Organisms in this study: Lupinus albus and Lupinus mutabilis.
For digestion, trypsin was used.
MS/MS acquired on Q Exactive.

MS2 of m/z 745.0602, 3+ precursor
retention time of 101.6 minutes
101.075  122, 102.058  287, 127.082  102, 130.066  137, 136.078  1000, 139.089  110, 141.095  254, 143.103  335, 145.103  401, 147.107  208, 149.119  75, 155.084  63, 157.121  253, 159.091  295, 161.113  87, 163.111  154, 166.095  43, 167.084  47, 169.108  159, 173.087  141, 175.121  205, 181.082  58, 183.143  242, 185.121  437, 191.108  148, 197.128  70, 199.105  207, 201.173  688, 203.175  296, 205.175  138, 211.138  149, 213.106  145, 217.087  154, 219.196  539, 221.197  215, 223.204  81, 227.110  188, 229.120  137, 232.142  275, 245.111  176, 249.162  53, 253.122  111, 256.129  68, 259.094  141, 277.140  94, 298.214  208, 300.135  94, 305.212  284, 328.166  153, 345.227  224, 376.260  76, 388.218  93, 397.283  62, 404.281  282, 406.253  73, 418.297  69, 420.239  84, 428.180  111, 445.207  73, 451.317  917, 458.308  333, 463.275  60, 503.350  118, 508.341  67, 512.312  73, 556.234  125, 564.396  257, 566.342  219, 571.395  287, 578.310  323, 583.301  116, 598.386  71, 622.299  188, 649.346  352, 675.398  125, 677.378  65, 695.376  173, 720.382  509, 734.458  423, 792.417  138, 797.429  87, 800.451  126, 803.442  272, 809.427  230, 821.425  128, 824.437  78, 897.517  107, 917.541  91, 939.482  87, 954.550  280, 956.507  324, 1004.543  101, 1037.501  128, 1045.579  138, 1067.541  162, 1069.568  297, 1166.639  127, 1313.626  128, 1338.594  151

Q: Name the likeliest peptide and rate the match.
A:
#1 LAIVDPASGDQPLFNEDK[+304.2054] | high, 99%

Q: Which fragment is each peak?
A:
298.21 b3+
305.21 cleaved tag
397.28 b4+
451.32 y1+
512.31 b5+
566.34 y2+
677.38 y3-H2O+
695.38 y3+
792.42 y4-NH3+
809.43 y4+
824.44 b9+
939.48 b10+
956.51 y5+
1067.54 b11+
1069.57 y6+
1166.64 y7+

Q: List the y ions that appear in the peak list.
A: y1, y2, y3, y4, y5, y6 and y7.